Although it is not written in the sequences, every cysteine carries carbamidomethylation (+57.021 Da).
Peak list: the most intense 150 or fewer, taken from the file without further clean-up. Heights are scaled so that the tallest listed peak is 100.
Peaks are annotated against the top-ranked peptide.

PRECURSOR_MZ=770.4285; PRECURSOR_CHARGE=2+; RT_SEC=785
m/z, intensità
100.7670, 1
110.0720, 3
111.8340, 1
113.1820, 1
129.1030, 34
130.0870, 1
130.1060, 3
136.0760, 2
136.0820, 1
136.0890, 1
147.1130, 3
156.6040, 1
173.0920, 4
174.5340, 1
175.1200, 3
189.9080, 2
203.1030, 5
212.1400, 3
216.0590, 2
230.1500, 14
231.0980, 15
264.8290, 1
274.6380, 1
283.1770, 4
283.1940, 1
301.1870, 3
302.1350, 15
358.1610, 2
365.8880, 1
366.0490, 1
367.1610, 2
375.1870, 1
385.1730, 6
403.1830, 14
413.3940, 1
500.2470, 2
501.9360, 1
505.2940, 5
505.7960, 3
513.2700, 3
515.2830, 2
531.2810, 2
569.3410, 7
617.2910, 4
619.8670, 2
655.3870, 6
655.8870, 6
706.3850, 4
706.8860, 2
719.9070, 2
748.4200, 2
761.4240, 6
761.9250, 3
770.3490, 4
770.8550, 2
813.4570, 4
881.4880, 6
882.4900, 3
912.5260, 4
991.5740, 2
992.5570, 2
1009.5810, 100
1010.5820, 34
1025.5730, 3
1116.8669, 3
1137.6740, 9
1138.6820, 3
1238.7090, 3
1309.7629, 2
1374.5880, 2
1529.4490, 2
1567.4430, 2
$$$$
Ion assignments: y1 +K at 147.1130, y5 at 515.2830, y8 +AAR at 813.4570, y9 +V at 912.5260, y10 +P at 1009.5810, y10++ at 505.2940, y11 +K at 1137.6740, y11++ at 569.3410, y12++ +T at 619.8670, y13 +A at 1309.7629, y13++ at 655.3870, y14++ +E at 719.9070, b2 +TE at 231.0980, b3 +A at 302.1350, b4 +T at 403.1830, b5 +K at 531.2810, b10 at 1025.5730, y1-H2O at 129.1030, y1-NH3 at 130.0870, y10-H2O at 991.5740, y10-NH3 at 992.5570, b4-H2O at 385.1730, b5-H2O at 513.2700, a2 at 203.1030, a4 at 375.1870, parent-H2O++ at 761.4240, AT internal at 173.0920, TK-H2O internal at 212.1400, TK internal at 230.1500, ATK-H2O internal at 283.1770, ATK internal at 301.1870, y1-H2O 13C at 130.1060, y10++ 13C at 505.7960, y13++ 13C at 655.8870, parent-H2O++ 13C at 761.9250, y10 13C at 1010.5820, y11 13C at 1138.6820
Sequence: TEATKPVAARPEAAK
Posterior probability: 99%
Not ruled out: none in contention
Mods: none
Molecular formula: C66H114N20O22
Theoretical neutral mass: 1538.8417 Da
Mass error: +0.5 ppm
Matched intensity: 82%
Cleavages seen: 9 of 14
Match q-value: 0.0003
Precursor neutral mass: 1538.842 Da
Stretches of unproven order: A8-R10, P11-A14

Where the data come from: Peptides were generated by digestion with trypsin. Data were collected on Q Exactive HF-X.